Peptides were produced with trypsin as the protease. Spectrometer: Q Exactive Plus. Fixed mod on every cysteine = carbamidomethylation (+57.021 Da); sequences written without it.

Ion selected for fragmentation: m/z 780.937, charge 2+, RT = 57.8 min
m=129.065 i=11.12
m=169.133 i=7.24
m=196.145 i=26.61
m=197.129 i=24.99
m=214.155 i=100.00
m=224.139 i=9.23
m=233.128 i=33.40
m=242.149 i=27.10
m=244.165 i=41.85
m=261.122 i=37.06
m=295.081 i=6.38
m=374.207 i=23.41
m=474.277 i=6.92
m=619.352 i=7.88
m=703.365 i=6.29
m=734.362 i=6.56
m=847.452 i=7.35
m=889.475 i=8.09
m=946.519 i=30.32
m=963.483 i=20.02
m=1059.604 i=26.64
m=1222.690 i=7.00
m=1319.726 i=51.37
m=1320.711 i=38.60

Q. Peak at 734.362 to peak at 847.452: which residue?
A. For a gap of 113.090, the match is leucine or isoleucine (L/I), with residue mass 113.084.

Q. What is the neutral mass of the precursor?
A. With 1.00728 as the proton mass, (m/z − 1.00728) × 2 = 1559.859 Da.

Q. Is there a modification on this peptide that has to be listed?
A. No modifications to list.

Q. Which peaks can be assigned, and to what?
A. 214.155: a2 | 224.139: b2-H2O | 233.128: int PY-CO | 242.149: b2 | 244.165: y2 | 261.122: int PY | 374.207: int IPY | 619.352: y5 | 734.362: y6 | 847.452: y7 | 946.519: y8 | 1059.604: y9 | 1222.690: y10 | 1319.726: y11

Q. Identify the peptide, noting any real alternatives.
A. QIPYIVLDFDIPK, 99%

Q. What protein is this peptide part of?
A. NADH dehydrogenase [ubiquinone] 1 alpha subcomplex subunit 6 (NEZAVI_LOCUS10528, A0A9P0HG96), residues 39 to 51.

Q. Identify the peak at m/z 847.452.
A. The peak at m/z 847.452 is y7: the last 7 residues (LDFDIPK), charge 1+.

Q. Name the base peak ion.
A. The peak at m/z 214.155 is the ion a2, which here means the first 2 residues (QI), charge 1+, minus CO.

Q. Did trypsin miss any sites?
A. None.